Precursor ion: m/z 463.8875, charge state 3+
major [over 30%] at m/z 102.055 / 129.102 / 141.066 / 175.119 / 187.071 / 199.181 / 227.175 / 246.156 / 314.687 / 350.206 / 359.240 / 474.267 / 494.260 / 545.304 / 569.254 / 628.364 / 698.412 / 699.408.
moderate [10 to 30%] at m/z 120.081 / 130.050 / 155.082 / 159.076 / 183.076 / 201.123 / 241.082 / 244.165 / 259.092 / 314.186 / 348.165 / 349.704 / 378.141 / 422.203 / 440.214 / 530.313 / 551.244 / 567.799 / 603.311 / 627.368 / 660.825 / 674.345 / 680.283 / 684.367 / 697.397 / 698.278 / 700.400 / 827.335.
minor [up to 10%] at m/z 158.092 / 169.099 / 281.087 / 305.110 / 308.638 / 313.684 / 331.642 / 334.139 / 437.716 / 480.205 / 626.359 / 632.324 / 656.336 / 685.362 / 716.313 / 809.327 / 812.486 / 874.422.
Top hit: EAKEEEEADLAR
ID confidence: very high
Not ruled out: -
PTMs: none; Molecular formula: C56H92N16O25; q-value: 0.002; Source protein: Uncharacterized protein (PSYICH_LOCUS8518, A0A9P0GG61); Protein positions: 633-644; Taxon: Psylliodes chrysocephalus; Order taken from the database: E1-E6
Annotated peaks: 102.055 a1, 158.092 y1-17, 175.119 y1, 183.076 b2-18, 246.156 y2, 359.240 y3, 440.214 b4-18, 474.267 y4, 545.304 y5, 569.254 b5-18, 656.336 y6-18, 674.345 y6, 716.313 b6, 827.335 b7-18

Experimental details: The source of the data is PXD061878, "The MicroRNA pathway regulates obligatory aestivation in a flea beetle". Derived from Psylliodes chrysocephalus. The sample: material: whole body, adult females (pool of 4). The peptides result from digestion with trypsin. The instrument was Q Exactive, and the fragmentation method was HCD.